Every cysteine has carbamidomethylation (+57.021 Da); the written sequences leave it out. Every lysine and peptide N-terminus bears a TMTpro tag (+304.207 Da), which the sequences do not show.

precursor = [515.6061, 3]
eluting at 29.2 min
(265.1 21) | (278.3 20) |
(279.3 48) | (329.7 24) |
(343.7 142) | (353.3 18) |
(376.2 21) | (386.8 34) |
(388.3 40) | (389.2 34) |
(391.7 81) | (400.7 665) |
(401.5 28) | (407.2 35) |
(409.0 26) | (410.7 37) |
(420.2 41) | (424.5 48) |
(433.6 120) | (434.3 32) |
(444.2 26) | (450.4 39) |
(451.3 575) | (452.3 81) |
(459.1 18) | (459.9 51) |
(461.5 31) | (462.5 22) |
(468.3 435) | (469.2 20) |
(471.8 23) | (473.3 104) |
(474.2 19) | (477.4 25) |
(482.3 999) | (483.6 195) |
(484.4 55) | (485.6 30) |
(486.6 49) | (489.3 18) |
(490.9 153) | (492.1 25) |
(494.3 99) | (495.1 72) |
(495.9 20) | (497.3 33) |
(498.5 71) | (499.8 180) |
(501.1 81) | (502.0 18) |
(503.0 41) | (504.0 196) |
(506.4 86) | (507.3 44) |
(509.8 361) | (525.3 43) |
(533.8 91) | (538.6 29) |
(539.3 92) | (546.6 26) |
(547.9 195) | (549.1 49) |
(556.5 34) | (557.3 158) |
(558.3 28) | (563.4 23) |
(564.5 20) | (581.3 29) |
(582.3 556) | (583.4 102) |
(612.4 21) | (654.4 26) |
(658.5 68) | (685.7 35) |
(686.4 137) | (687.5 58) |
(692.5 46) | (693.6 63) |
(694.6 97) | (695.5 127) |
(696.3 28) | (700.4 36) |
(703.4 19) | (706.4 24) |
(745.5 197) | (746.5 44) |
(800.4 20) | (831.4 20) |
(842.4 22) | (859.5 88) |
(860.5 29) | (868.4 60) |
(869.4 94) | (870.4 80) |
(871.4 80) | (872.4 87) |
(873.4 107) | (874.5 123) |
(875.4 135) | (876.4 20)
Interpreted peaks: 343.7 b3^2+, 391.7 b4-H2O^2+, 400.7 b4^2+, 420.2 b1, 451.3 y1, 452.3 y1 isotope, 473.3 b5-H2O^2+, 482.3 b5^2+, 509.8 prec-H2O^3+, 547.9 b6^2+, 557.3 b2, 558.3 b2 isotope, 582.3 y2, 583.4 y2 isotope, 686.4 b3, 687.5 b3 isotope, 745.5 y3, 746.5 y3 isotope, 800.4 b4, 859.5 y4, 860.5 y4 isotope
Proposed sequence: DHENYMK 99%
Mods: only the fixed ones
Theoretical neutral mass: 1543.7950 Da
Error: +0.9 ppm
Bonds covered: 6 of 6
Precursor neutral mass: 1543.796 Da
Order taken from the database: none

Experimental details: Taxonomy: Homo sapiens. Sample conditions: material: retina (macular punch inferior to fovea); mixed in multiplex: post-mortem interval 12 h and 18 h, 7 donors; fraction: high pH fraction 21% acetonitrile. Peptides were produced with trypsin as the protease. Mass spectrometer: Orbitrap Eclipse. Fragmentation method: CID. Fragment m/z values are accurate only to about 0.5.